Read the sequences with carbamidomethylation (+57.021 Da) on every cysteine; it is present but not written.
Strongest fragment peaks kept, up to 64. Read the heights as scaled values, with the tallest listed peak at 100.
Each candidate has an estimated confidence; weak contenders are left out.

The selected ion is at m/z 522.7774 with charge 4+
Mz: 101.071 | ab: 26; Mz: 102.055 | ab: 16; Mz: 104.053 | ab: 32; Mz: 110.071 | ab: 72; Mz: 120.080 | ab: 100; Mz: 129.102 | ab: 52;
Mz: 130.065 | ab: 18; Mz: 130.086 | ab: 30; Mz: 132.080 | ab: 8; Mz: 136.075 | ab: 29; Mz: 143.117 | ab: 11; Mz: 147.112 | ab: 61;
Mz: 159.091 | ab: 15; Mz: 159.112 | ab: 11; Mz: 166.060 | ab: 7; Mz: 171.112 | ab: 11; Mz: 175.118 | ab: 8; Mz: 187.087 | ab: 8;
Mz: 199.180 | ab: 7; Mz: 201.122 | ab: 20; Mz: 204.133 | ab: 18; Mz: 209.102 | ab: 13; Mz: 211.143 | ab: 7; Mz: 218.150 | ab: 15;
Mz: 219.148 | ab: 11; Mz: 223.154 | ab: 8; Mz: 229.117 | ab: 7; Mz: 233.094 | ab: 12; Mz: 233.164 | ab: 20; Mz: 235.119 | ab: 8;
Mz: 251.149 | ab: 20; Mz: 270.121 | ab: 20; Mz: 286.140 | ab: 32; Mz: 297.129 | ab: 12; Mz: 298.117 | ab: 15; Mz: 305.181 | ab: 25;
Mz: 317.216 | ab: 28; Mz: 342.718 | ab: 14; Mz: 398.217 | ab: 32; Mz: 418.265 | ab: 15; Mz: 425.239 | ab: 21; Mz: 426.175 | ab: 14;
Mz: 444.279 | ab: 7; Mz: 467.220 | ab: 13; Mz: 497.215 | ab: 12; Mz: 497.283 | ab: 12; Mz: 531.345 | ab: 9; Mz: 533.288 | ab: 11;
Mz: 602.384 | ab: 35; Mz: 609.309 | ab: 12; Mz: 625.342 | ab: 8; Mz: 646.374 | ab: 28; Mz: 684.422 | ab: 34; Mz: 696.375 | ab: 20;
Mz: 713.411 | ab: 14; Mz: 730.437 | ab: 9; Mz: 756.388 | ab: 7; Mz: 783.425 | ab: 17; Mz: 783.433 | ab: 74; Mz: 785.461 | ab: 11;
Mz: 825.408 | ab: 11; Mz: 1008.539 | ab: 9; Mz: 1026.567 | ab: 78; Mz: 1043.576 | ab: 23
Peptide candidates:
#1 LGDLLIHEGPAFEAQAHAAK [0.90]
Mods: none | Molecular formula: C94H146N26O28 | Calculated monoisotopic mass: 2087.0800 Da | Error: +0.2 ppm | Explained intensity: 36% | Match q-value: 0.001
Ion assignments: imm. Q 101.071 | imm. E 102.055 | imm. H 110.071 | imm. F 120.080 | y_1-H2O 129.102 | y_1-NH3 130.086 | a_2 143.117 | y_1 147.112 | b_2 171.112 | y_2-NH3 201.122 | y_2 218.150 | b_3 286.140 | y_5 497.283 | y_6 625.342 | y_7 696.375 | y_8 825.408

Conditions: Enzyme: trypsin. The peptides were measured on Q Exactive. The software merged each recognised isotope cluster into one peak at charge 1.